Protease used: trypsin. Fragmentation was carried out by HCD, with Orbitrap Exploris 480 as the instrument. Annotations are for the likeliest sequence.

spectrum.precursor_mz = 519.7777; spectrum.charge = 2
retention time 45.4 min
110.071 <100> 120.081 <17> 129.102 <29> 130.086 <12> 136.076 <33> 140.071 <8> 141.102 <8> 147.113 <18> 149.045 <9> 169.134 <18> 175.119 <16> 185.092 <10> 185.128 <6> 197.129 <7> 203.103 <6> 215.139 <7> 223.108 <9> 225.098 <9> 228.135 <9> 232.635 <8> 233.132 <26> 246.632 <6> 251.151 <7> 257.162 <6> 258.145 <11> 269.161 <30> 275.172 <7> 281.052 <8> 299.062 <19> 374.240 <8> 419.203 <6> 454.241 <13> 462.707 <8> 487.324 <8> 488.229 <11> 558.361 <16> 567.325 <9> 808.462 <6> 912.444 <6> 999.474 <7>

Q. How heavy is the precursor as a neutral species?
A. 1037.541 Da; that is (m/z − 1.00728) times 2.

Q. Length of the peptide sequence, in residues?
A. 9 residues in total.

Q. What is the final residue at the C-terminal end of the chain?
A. That is lysine (K).

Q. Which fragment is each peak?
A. y1 147.113; y2 275.172; y3 374.240; y4 487.324; y5 558.361; y7 808.462; y1-H2O 129.102; y1-NH3 130.086; y2-H2O 257.162; y2-NH3 258.145; a2 203.103; imm(Y) 136.076

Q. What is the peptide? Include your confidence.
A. ETSYALVQK
P(correct): 99%

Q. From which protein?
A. Adenylosuccinate lyase (GQ588_05365, A0A857DIE7), residues 369 to 377.